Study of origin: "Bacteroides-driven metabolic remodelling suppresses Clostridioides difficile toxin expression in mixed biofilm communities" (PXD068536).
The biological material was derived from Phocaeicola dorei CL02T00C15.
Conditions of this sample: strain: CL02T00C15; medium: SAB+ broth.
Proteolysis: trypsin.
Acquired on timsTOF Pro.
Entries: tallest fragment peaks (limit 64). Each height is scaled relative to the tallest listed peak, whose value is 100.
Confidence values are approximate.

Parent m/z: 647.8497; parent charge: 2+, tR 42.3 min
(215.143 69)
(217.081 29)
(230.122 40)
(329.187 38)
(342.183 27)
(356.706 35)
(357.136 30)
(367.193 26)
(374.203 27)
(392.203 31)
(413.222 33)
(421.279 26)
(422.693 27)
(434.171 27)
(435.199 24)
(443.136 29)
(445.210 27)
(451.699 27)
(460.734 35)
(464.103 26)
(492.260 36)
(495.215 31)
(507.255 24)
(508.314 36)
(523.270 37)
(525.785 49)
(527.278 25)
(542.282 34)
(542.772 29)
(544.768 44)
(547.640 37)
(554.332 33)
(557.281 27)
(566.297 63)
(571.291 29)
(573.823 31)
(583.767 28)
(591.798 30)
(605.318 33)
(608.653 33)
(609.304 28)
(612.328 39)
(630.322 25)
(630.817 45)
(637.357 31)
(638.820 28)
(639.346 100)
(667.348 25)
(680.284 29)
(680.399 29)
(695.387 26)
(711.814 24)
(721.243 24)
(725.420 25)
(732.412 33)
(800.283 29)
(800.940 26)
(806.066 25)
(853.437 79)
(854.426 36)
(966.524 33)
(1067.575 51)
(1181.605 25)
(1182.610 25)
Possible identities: {"LNTISEEITFK": "99%"}
Chemical formula: C58H95N13O20
Monoisotopic mass: 1293.6816 Da
Mass error: +2.5 ppm
Share of listed intensity explained: 22%
Bonds covered: 6 of 10
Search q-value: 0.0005
Precursor neutral mass: 1293.685 Da
Order not shown by the fragments: S5-E6, I8-K11
Annotated peaks:
* 329.19 = b3
* 508.31 = y4
* 525.79 = y9-NH3(2+)
* 637.36 = y5
* 639.35 = prec-NH3(2+)
* 853.44 = y7
* 966.52 = y8
* 1067.58 = y9
* 1181.61 = y10
* 1182.61 = y10 isotope